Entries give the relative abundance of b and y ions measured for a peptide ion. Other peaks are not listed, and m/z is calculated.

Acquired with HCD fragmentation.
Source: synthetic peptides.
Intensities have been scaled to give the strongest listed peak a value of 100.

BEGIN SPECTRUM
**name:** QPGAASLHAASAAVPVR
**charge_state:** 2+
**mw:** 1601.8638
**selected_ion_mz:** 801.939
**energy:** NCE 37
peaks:
pico m/z 175.119, int. 38 "y1"
pico m/z 226.119, int. 14 "b2"
pico m/z 283.140, int. 3 "b3"
pico m/z 371.240, int. 53 "y3"
pico m/z 470.309, int. 9 "y4"
pico m/z 489.778, int. 16 "y10++"
pico m/z 541.346, int. 12 "y5"
pico m/z 546.320, int. 3 "y11++"
pico m/z 612.383, int. 12 "y6"
pico m/z 689.383, int. 4 "y15++"
pico m/z 699.415, int. 28 "y7"
pico m/z 737.910, int. 6 "y16++"
pico m/z 770.452, int. 59 "y8"
pico m/z 841.489, int. 100 "y9"
pico m/z 978.548, int. 91 "y10"
pico m/z 1091.632, int. 24 "y11"
pico m/z 1178.664, int. 38 "y12"
pico m/z 1249.701, int. 19 "y13"
pico m/z 1377.760, int. 38 "y15"
END SPECTRUM

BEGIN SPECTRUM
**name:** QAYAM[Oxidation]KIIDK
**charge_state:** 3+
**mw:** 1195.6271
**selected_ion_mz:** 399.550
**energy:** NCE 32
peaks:
pico m/z 147.113, int. 76 "y1"
pico m/z 200.103, int. 3 "b2"
pico m/z 244.658, int. 2 "y4++"
pico m/z 262.140, int. 100 "y2"
pico m/z 308.705, int. 7 "y5++"
pico m/z 363.166, int. 2 "b3"
pico m/z 375.224, int. 70 "y3"
pico m/z 382.223, int. 25 "y6++"
pico m/z 411.713, int. 1 "b7++"
pico m/z 417.741, int. 52 "y7++"
pico m/z 434.203, int. 2 "b4"
pico m/z 488.308, int. 52 "y4"
pico m/z 499.273, int. 10 "y8++"
pico m/z 525.768, int. 2 "b9++"
pico m/z 616.403, int. 37 "y5"
pico m/z 763.438, int. 11 "y6"
pico m/z 834.475, int. 8 "y7"
END SPECTRUM

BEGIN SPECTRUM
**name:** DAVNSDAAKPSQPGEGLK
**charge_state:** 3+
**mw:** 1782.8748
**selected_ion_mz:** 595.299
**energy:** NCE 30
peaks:
pico m/z 147.113, int. 17 "y1"
pico m/z 159.113, int. 3 "y3++"
pico m/z 187.071, int. 50 "b2"
pico m/z 260.197, int. 3 "y2"
pico m/z 286.140, int. 17 "b3"
pico m/z 317.218, int. 7 "y3"
pico m/z 400.183, int. 4 "b4"
pico m/z 456.743, int. 7 "y9++"
pico m/z 503.282, int. 6 "y5"
pico m/z 556.309, int. 5 "y11++"
pico m/z 591.828, int. 15 "y12++"
pico m/z 600.335, int. 25 "y6"
pico m/z 649.341, int. 18 "y13++"
pico m/z 692.857, int. 40 "y14++"
pico m/z 749.878, int. 100 "y15++"
pico m/z 799.413, int. 31 "y16++"
pico m/z 912.479, int. 48 "y9"
pico m/z 1040.573, int. 5 "y10"
END SPECTRUM

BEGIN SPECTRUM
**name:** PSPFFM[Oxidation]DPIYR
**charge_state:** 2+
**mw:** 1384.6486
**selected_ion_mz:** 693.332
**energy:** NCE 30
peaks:
pico m/z 175.119, int. 5 "y1"
pico m/z 185.092, int. 11 "b2"
pico m/z 282.145, int. 1 "b3"
pico m/z 338.182, int. 2 "y2"
pico m/z 405.694, int. 1 "y6++"
pico m/z 429.213, int. 2 "b4"
pico m/z 479.229, int. 5 "y7++"
pico m/z 548.319, int. 40 "y4"
pico m/z 552.763, int. 4 "y8++"
pico m/z 576.282, int. 1 "b5"
pico m/z 601.289, int. 100 "y9++"
pico m/z 644.805, int. 14 "y10++"
pico m/z 663.346, int. 8 "y5"
pico m/z 810.381, int. 10 "y6"
pico m/z 838.344, int. 4 "b7"
pico m/z 957.450, int. 24 "y7"
pico m/z 1104.518, int. 11 "y8"
pico m/z 1201.571, int. 15 "y9"
pico m/z 1288.603, int. 4 "y10"
END SPECTRUM

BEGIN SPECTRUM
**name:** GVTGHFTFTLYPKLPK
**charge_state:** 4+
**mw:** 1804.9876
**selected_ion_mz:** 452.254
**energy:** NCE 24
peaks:
pico m/z 147.113, int. 3 "y1"
pico m/z 157.097, int. 10 "b2"
pico m/z 244.166, int. 3 "y2"
pico m/z 249.158, int. 1 "y6+++"
pico m/z 258.145, int. 1 "b3"
pico m/z 291.702, int. 5 "y5++"
pico m/z 357.250, int. 1 "y3"
pico m/z 373.234, int. 3 "y6++"
pico m/z 429.776, int. 2 "y7++"
pico m/z 480.300, int. 3 "y8++"
pico m/z 485.345, int. 1 "y4"
pico m/z 497.950, int. 13 "y12+++"
pico m/z 516.957, int. 9 "y13+++"
pico m/z 550.640, int. 100 "y14+++"
pico m/z 553.834, int. 4 "y9++"
pico m/z 553.968, int. 1 "b15+++"
pico m/z 582.397, int. 18 "y5"
pico m/z 604.358, int. 12 "y10++"
pico m/z 677.892, int. 5 "y11++"
pico m/z 745.461, int. 5 "y6"
pico m/z 830.448, int. 1 "b15++"
pico m/z 858.545, int. 2 "y7"
pico m/z 959.592, int. 1 "y8"
END SPECTRUM

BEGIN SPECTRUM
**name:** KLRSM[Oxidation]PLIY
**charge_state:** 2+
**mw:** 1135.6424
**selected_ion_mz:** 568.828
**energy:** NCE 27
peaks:
pico m/z 182.081, int. 8 "y1"
pico m/z 242.186, int. 1 "b2"
pico m/z 295.165, int. 9 "y2"
pico m/z 316.681, int. 1 "b5++"
pico m/z 365.207, int. 1 "b6++"
pico m/z 398.287, int. 1 "b3"
pico m/z 408.249, int. 5 "y3"
pico m/z 421.749, int. 58 "b7++"
pico m/z 478.292, int. 100 "b8++"
pico m/z 505.302, int. 3 "y4"
pico m/z 632.355, int. 6 "b5"
pico m/z 729.408, int. 1 "b6"
pico m/z 842.492, int. 14 "b7"
pico m/z 895.471, int. 1 "y7"
pico m/z 955.576, int. 7 "b8"
pico m/z 1008.555, int. 2 "y8"
END SPECTRUM

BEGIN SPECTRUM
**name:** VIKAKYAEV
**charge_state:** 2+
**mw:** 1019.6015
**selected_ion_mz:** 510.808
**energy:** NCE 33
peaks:
pico m/z 118.086, int. 14 "y1"
pico m/z 213.160, int. 21 "b2"
pico m/z 247.129, int. 4 "y2"
pico m/z 318.166, int. 2 "y3"
pico m/z 341.255, int. 1 "b3"
pico m/z 387.747, int. 1 "b7++"
pico m/z 404.732, int. 35 "y7++"
pico m/z 412.292, int. 6 "b4"
pico m/z 452.269, int. 5 "b8++"
pico m/z 461.274, int. 22 "y8++"
pico m/z 481.229, int. 4 "y4"
pico m/z 540.387, int. 2 "b5"
pico m/z 609.324, int. 16 "y5"
pico m/z 680.361, int. 43 "y6"
pico m/z 703.450, int. 2 "b6"
pico m/z 774.487, int. 5 "b7"
pico m/z 808.456, int. 100 "y7"
pico m/z 903.530, int. 6 "b8"
pico m/z 921.540, int. 10 "y8"
END SPECTRUM

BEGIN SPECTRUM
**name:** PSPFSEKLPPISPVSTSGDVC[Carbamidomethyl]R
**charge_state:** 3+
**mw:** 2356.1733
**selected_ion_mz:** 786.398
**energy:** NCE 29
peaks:
pico m/z 175.119, int. 37 "y1"
pico m/z 185.092, int. 49 "b2"
pico m/z 335.150, int. 6 "y2"
pico m/z 434.218, int. 19 "y3"
pico m/z 443.737, int. 9 "b8++"
pico m/z 492.263, int. 8 "b9++"
pico m/z 539.253, int. 67 "y10++"
pico m/z 582.769, int. 20 "y11++"
pico m/z 597.332, int. 27 "b11++"
pico m/z 606.266, int. 29 "y5"
pico m/z 640.848, int. 11 "b12++"
pico m/z 645.288, int. 7 "b6"
pico m/z 687.838, int. 7 "y13++"
pico m/z 693.298, int. 31 "y6"
pico m/z 736.364, int. 65 "y14++"
pico m/z 738.909, int. 10 "b14++"
pico m/z 773.383, int. 11 "b7"
pico m/z 794.346, int. 30 "y7"
pico m/z 881.378, int. 100 "y8"
pico m/z 886.467, int. 32 "b8"
pico m/z 921.475, int. 10 "y17++"
pico m/z 980.447, int. 26 "y9"
pico m/z 1038.525, int. 13 "y19++"
pico m/z 1077.499, int. 63 "y10"
pico m/z 1087.052, int. 11 "y20++"
pico m/z 1164.531, int. 29 "y11"
pico m/z 1280.688, int. 17 "b12"
pico m/z 1471.721, int. 22 "y14"
END SPECTRUM

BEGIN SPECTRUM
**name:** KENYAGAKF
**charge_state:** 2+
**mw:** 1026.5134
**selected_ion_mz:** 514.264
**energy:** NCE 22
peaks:
pico m/z 166.086, int. 24 "y1"
pico m/z 258.145, int. 3 "b2"
pico m/z 294.181, int. 20 "y2"
pico m/z 365.218, int. 3 "y3"
pico m/z 372.188, int. 3 "b3"
pico m/z 422.240, int. 11 "y4"
pico m/z 431.725, int. 26 "b8++"
pico m/z 493.277, int. 10 "y5"
pico m/z 535.251, int. 6 "b4"
pico m/z 606.288, int. 13 "b5"
pico m/z 656.340, int. 5 "y6"
pico m/z 663.310, int. 10 "b6"
pico m/z 734.347, int. 100 "b7"
pico m/z 770.383, int. 17 "y7"
pico m/z 862.442, int. 28 "b8"
pico m/z 899.426, int. 43 "y8"
END SPECTRUM

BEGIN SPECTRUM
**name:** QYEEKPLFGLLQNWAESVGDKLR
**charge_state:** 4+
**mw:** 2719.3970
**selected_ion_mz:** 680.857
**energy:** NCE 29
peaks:
pico m/z 175.119, int. 40 "y1"
pico m/z 288.203, int. 14 "y2"
pico m/z 292.129, int. 22 "b2"
pico m/z 387.727, int. 24 "y7++"
pico m/z 416.298, int. 21 "y3"
pico m/z 421.172, int. 10 "b3"
pico m/z 452.248, int. 26 "y8++"
pico m/z 487.767, int. 36 "y9++"
pico m/z 505.935, int. 8 "y13+++"
pico m/z 531.325, int. 12 "y4"
pico m/z 580.807, int. 51 "y10++"
pico m/z 588.346, int. 93 "y5"
pico m/z 637.828, int. 73 "y11++"
pico m/z 649.355, int. 10 "y17+++"
pico m/z 659.856, int. 12 "b11++"
pico m/z 687.415, int. 32 "y6"
pico m/z 701.857, int. 100 "y12++"
pico m/z 724.404, int. 8 "y19+++"
pico m/z 758.399, int. 82 "y13++"
pico m/z 774.447, int. 67 "y7"
pico m/z 810.432, int. 17 "y21+++"
pico m/z 814.941, int. 34 "y14++"
pico m/z 843.452, int. 68 "y15++"
pico m/z 903.489, int. 70 "y8"
pico m/z 916.986, int. 41 "y16++"
pico m/z 974.527, int. 71 "y9"
pico m/z 1017.502, int. 12 "b17++"
pico m/z 1022.055, int. 20 "y18++"
pico m/z 1160.606, int. 19 "y10"
END SPECTRUM

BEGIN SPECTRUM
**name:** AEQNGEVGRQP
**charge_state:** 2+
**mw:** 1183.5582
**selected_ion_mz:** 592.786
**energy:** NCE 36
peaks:
pico m/z 116.071, int. 30 "y1"
pico m/z 201.087, int. 44 "b2"
pico m/z 329.146, int. 15 "b3"
pico m/z 400.230, int. 16 "y3"
pico m/z 457.252, int. 93 "y4"
pico m/z 556.320, int. 71 "y5"
pico m/z 685.363, int. 29 "y6"
pico m/z 742.384, int. 71 "y7"
pico m/z 856.427, int. 100 "y8"
pico m/z 984.486, int. 35 "y9"
END SPECTRUM

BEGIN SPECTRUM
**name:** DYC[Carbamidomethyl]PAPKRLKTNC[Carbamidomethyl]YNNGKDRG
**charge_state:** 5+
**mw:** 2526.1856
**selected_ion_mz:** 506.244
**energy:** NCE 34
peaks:
pico m/z 159.092, int. 1 "y4+++"
pico m/z 232.140, int. 13 "y2"
pico m/z 266.646, int. 9 "y5++"
pico m/z 279.098, int. 16 "b2"
pico m/z 323.667, int. 6 "y6++"
pico m/z 347.167, int. 20 "y3"
pico m/z 380.688, int. 5 "y7++"
pico m/z 439.128, int. 9 "b3"
pico m/z 462.220, int. 4 "y8++"
pico m/z 475.262, int. 10 "y4"
pico m/z 482.250, int. 29 "b12+++"
pico m/z 532.284, int. 24 "y5"
pico m/z 535.594, int. 2 "b13+++"
pico m/z 542.235, int. 5 "y9++"
pico m/z 565.950, int. 1 "y14+++"
pico m/z 608.648, int. 3 "y15+++"
pico m/z 640.999, int. 100 "y16+++"
pico m/z 646.327, int. 14 "y6"
pico m/z 649.781, int. 3 "y11++"
pico m/z 664.678, int. 31 "y17+++"
pico m/z 697.029, int. 14 "y18+++"
pico m/z 722.872, int. 4 "b12++"
pico m/z 760.370, int. 9 "y7"
pico m/z 923.433, int. 2 "y8"
pico m/z 960.995, int. 3 "y16++"
END SPECTRUM